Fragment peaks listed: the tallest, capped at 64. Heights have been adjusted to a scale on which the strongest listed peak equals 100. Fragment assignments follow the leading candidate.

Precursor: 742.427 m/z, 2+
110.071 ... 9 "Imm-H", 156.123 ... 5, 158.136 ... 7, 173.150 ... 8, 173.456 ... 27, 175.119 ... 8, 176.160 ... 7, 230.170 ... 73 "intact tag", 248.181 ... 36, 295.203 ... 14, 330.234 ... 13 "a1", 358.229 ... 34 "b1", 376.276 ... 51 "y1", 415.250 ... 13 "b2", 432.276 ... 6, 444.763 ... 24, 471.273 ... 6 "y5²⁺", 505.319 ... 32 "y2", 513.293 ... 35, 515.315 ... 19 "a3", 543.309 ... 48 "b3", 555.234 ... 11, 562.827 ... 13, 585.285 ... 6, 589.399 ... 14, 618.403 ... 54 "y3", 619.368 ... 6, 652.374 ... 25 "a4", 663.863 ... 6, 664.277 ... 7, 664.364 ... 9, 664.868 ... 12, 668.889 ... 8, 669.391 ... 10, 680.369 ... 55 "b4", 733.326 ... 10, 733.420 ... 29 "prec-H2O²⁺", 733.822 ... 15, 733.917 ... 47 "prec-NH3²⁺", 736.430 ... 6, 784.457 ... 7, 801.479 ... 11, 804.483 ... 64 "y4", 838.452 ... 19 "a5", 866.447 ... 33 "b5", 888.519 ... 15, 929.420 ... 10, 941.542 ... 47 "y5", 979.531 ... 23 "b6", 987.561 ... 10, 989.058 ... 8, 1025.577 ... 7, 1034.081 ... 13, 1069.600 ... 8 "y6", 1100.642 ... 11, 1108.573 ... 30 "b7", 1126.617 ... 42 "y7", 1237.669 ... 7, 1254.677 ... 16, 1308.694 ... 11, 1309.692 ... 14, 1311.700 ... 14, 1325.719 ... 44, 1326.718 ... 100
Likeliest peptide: (+229.16)-QGQHWLEK(+229.16)
Match confidence: very strong, 99%
Could also be: none
Elemental formula: C62[13C]8H108N16[15N]2O17
Calculated monoisotopic mass: 1482.8349 Da
Share of listed intensity explained: 56%
Organism: Homo sapiens
Residues whose order the peaks leave open: none

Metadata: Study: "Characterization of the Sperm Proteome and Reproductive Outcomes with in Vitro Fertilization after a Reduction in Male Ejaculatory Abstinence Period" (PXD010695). The sample was obtained from Homo sapiens. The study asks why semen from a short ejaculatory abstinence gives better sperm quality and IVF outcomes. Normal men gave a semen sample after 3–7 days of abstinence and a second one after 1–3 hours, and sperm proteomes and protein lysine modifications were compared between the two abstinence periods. Experimental condition: material: sperm from semen; clinical group: normal. Proteins were proteolysed with trypsin. These are HCD spectra acquired on Orbitrap Fusion.